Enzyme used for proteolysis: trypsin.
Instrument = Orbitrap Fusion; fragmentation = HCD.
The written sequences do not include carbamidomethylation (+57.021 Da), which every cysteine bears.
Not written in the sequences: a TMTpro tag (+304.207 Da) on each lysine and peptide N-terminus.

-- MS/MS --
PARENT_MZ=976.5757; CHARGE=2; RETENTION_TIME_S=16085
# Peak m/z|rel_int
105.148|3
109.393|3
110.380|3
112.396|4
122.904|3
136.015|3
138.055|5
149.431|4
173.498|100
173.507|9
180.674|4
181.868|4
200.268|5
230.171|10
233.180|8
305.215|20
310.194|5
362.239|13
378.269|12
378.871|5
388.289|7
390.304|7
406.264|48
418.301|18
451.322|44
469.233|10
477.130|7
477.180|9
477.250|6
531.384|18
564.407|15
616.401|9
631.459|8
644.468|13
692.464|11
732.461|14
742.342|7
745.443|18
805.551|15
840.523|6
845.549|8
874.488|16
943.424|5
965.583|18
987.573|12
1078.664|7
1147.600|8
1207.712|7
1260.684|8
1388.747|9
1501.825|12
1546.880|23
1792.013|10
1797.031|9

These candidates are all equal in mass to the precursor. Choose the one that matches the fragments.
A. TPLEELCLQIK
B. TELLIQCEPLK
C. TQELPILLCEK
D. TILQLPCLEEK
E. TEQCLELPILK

A
Matched b and y ion counts: 17 for A, 6 for B, 4 for C, 4 for D and 6 for E.

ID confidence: confident, 99%
Marked peaks:
451.32	y1
564.41	y2
692.46	y3
805.55	y4
965.58	y5
1078.66	y6
1207.71	y7
1546.88	y10
406.26	b1
616.40	b3
745.44	b4
874.49	b5
987.57	b6
1147.60	b7
1260.68	b8
1388.75	b9
1501.83	b10
378.27	a1
469.23	int. PLEE
742.34	int. PLEELC
305.22	cleaved tag